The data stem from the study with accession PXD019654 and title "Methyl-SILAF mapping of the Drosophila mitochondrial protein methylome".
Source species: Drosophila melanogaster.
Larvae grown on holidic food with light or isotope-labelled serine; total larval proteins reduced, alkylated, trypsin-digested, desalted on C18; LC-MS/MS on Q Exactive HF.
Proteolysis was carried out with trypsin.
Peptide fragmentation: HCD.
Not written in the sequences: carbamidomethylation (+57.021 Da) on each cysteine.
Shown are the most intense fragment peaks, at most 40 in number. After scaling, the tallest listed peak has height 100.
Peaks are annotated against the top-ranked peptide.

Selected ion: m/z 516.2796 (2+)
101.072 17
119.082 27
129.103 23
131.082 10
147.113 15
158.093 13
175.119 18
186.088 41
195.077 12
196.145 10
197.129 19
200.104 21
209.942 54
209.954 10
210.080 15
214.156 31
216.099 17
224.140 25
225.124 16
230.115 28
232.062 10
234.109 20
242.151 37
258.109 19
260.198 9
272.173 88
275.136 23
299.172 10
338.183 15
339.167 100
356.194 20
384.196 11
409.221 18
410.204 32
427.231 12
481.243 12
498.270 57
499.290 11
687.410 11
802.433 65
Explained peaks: no assignments
Candidate: unassigned